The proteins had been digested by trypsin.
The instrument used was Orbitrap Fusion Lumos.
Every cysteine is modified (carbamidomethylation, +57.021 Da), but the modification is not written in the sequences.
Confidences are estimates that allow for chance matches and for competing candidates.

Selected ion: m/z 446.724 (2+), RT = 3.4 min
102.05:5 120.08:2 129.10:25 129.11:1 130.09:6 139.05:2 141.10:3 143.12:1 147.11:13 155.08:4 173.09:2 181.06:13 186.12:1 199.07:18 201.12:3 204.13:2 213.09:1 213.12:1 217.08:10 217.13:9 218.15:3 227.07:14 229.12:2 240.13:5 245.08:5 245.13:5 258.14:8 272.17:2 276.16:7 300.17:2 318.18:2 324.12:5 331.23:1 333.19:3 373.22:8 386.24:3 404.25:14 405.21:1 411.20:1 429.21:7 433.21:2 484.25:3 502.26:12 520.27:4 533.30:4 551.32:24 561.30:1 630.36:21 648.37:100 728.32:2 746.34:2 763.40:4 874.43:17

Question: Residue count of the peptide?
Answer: A total of 7 residues.

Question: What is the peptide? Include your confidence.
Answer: EDPFKEK
Confidence in the match: 0.99

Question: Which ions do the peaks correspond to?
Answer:
ion	m/z
a1	102.05
imm. F	120.08
y1-H2O	129.10
y1-NH3	130.09
y1	147.11
internal-DP	213.09
a2	217.08
internal-PF-CO	217.13
b2-H2O	227.07
b2	245.08
internal-PF	245.13
y2-H2O	258.14
y2	276.16
b3-H2O	324.12
internal-PFK	373.22
y3-H2O	386.24
y3	404.25
internal-PFKE	502.26
y4-H2O	533.30
y4	551.32
y5-H2O	630.36
y5	648.37
b6-H2O	728.32
b6	746.34
y6	763.40

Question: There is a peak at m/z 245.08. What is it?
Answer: The m/z 245.08 peak is b2, meaning the first 2 residues (ED), charge 1+.

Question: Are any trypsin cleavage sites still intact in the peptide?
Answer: Cleavage was missed after K5, for a total of 1.

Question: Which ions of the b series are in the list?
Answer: b2 and b6.